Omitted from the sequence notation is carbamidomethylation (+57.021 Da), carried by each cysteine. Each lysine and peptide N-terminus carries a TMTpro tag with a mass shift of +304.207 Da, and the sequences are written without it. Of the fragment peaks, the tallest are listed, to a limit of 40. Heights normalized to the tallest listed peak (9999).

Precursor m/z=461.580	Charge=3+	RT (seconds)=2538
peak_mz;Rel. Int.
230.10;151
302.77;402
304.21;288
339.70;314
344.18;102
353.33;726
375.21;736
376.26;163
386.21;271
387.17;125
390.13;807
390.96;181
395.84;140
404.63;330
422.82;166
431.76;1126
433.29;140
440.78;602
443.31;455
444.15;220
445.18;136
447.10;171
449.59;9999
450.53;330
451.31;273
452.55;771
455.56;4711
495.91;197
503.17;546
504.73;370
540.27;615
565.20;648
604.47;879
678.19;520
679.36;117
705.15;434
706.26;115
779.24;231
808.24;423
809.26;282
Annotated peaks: 304.21 [y2]; 375.21 [y3]; 503.17 [y4]; 302.77 [y5++]; 705.15 [y6]; 353.33 [y6++]; 565.20 [b2]; 678.19 [b3]; 779.24 [b4]; 390.13 [b4++]; 440.78 [b5++]; 504.73 [b6++]; 540.27 [b7++]; 431.76 [b5-H2O++]; 604.47 [y5 or b8++]; 455.56 [precursor-H2O+++]; 376.26 [y3 13C]; 679.36 [b3 13C]; 706.26 [y6 13C]
Peptide candidates:
  EMLTTQAER (secure)
Formula: C51[13C]7H100N14[15N]2O20S
Calculated mass: 1381.7196 Da
Intensity explained: 48%
Bond coverage: 6 of 8
Protein match: Myosin regulatory light chain 2, ventricular/cardiac muscle isoform (MYL2, P10916)
Location: 121-129
Protein's organism: Homo sapiens

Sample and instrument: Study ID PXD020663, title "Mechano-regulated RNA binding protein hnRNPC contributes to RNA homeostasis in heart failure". The sample was taken from Homo sapiens. Digested with trypsin. These are CID spectra acquired on Orbitrap Fusion Lumos. Low-resolution MS/MS; allow 0.5 m/z on fragment masses.